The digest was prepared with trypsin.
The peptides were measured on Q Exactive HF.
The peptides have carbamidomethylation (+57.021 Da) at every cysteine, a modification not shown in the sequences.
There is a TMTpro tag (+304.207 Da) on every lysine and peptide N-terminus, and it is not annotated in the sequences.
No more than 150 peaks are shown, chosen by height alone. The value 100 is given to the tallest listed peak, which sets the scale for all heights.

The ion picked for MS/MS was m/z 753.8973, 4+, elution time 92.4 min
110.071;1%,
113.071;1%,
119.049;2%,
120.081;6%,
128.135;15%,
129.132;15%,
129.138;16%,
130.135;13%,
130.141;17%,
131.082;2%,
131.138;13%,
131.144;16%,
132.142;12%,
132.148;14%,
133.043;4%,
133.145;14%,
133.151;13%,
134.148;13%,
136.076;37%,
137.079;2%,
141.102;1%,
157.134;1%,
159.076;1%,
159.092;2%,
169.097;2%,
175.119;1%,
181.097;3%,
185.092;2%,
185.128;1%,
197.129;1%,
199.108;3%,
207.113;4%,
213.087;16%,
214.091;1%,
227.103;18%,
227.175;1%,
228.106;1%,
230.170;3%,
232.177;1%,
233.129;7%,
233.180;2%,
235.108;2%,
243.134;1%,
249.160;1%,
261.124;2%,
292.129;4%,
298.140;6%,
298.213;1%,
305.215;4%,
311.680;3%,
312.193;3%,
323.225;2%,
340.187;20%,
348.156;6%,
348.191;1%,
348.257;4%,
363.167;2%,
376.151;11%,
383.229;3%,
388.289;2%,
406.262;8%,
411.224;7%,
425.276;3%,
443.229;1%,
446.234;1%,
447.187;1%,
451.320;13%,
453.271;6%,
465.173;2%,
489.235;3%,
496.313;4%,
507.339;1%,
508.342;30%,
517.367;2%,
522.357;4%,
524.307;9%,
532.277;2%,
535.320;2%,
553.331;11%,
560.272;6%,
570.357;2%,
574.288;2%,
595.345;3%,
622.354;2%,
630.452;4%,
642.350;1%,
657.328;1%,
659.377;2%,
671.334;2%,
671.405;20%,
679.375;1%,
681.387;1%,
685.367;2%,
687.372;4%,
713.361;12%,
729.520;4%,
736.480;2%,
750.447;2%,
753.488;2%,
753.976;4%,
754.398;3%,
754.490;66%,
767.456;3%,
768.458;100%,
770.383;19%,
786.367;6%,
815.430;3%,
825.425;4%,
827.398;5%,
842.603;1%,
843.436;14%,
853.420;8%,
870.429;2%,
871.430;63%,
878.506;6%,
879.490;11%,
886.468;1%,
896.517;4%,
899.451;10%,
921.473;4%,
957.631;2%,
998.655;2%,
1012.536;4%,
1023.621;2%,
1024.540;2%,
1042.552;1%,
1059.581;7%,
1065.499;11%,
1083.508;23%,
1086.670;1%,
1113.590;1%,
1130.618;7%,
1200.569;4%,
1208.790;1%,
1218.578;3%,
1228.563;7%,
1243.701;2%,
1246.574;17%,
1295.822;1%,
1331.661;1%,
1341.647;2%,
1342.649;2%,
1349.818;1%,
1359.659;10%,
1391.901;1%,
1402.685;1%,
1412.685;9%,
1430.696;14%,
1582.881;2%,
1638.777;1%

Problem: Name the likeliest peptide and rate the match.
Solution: TFCGTPDYIAPEIIAYQPYGK
How sure: 99%
Also possible: none

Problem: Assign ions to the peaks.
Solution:
y1	451.320
y2	508.342
y3	671.405
y4	768.458
y5	896.517
y6	1059.581
y7	1130.618
y8	1243.701
y8(2+)	622.354
y11	1582.881
b1	406.262
b2	553.331
b3	713.361
b4	770.383
b5	871.430
b7	1083.508
b8	1246.574
b9	1359.659
b10	1430.696
y4-H2O	750.447
y5-NH3	879.490
y6-NH3	1042.552
y7-NH3	1113.590
b2-H2O	535.320
b5-H2O	853.420
b7-H2O	1065.499
b8-H2O	1228.563
b9-H2O	1341.647
b10-H2O	1412.685
b12-H2O	1638.777
a3	685.367
a5	843.436
a8	1218.578
a9	1331.661
internal GT-CO	131.082
internal AP-CO	141.102
internal IA-CO	157.134
internal GT	159.076
internal AP	169.097
internal TP-H2O	181.097
internal PD-CO	185.092
internal IA	185.128
internal TP	199.108
internal AY-CO	207.113
internal PD	213.087
internal PE	227.103
internal II	227.175
internal PY-CO	233.129
internal AY	235.108
internal EI	243.134
internal PY	261.124
internal YQ	292.129
internal APE	298.140
internal IIA	298.213
internal PEI	340.187
internal YIA	348.191
internal AYQ	363.167
internal PDY	376.151
internal IAPE	411.224
internal PEII	453.271
internal PDYI	489.235
internal PEIIA	524.307
internal PDYIA	560.272
internal PDYIAP	657.328
internal PEIIAY	687.372
immonium F	120.081
immonium C(cam)	133.043
immonium Y	136.076
whole tag	305.215
reporter	128.135
reporter	129.132
reporter	129.138
reporter	130.135
reporter	130.141
reporter	131.138
reporter	131.144
reporter	132.142
reporter	132.148
reporter	133.145
reporter	133.151
reporter	134.148
immonium Y M+1	137.079
internal PD M+1	214.091
internal PE M+1	228.106
b9-H2O M+1	1342.649

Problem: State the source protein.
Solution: Protein kinase C alpha type (Prkca, P05696), residues 497 to 517 (shared; other genes: 3).

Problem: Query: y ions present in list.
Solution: y1, y2, y3, y4, y5, y6, y7, y8 and y11.

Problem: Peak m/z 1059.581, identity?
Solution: At m/z 1059.581 the ion is y6, which denotes the last 6 residues (YQPYGK), charge 1+.